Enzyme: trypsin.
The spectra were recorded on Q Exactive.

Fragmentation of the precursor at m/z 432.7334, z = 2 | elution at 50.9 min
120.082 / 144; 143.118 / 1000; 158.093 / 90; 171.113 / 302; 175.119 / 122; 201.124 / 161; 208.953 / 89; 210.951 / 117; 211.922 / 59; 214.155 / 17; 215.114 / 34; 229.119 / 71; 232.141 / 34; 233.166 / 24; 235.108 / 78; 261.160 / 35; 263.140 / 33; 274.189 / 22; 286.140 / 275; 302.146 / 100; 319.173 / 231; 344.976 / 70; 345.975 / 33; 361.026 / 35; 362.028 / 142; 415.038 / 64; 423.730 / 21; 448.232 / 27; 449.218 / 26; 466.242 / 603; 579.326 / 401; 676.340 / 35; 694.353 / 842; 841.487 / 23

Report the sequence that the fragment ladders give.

With m/z 432.7334 and charge 2+, the precursor has a neutral mass of 863.452 Da.

y ladder, starting at 19.018 for water plus a proton, read from the C-terminus:
y1 175.119: +156.101 = R
y2 232.141: +57.022 = G
y3 319.173: +87.032 = S
y4 466.242: +147.069 = F
y5 579.326: +113.084 = L/I
y6 694.353: +115.027 = D
Final y -> MH+: 170.11 = a gap that could be A + V, or G + L/I

Stepping through the b ions from the N-terminus, beginning from a proton (1.007):
b2 171.113: +170.106 = a gap that could be A + V, or G + L/I
b3 286.140: +115.027 = D

Sequence with mass gaps: [gap 170.106]DLFSGR. Mass does not tell L from I, so L stands for either.

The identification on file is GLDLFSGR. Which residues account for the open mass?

GL weighs 170.106, for the gap of 170.106.
Its calculated mass is 863.450 Da, and the precursor gives 863.452.

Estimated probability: 99%
Explained peaks: immonium F 120.082 | a2 143.118 | y1-NH3 158.093 | b2 171.113 | y1 175.119 | int LD-CO 201.124 | y2-NH3 215.114 | int LD 229.119 | y2 232.141 | int LF-CO 233.166 | int FS 235.108 | int LF 261.160 | b3 286.140 | y3-NH3 302.146 | y3 319.173 | p-H2O^2 423.730 | y4-H2O 448.232 | y4-NH3 449.218 | y4 466.242 | y5 579.326 | y6-H2O 676.340 | y6 694.353